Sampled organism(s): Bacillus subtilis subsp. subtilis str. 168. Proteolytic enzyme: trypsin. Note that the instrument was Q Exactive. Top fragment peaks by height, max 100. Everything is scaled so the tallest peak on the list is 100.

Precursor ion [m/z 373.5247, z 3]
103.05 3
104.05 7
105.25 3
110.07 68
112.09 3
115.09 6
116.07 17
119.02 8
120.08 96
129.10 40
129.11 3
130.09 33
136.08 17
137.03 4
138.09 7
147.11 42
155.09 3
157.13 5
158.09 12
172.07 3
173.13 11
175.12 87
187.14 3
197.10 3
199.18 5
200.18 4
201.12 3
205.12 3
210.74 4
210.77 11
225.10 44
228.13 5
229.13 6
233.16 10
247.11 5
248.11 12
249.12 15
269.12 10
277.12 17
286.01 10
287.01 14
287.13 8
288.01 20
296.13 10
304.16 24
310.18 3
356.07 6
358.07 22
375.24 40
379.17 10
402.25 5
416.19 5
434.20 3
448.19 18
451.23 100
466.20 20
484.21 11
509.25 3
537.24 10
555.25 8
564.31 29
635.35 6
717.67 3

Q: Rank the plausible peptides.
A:
1) HSATSALFER, 0.99

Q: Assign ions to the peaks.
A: {"175.12": "y1", "304.16": "y2", "451.23": "y3", "564.31": "y4", "635.35": "y5", "225.10": "b2", "296.13": "b3", "484.21": "b5", "555.25": "b6", "158.09": "y1-17", "287.13": "y2-17", "434.20": "y3-17", "379.17": "b4-18", "466.20": "b5-18", "537.24": "b6-18", "269.12": "b6-18^2", "197.10": "a2", "249.12": "internal FE-28", "277.12": "internal FE", "110.07": "imm(H)", "112.09": "imm(R-17)", "120.08": "imm(F)", "129.11": "imm(R)"}

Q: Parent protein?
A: UvrABC system protein B (uvrB, P37954), residues 124 to 133.

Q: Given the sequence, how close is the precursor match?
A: The calculated value is m/z 373.5245, and the resulting error is +0.6 ppm.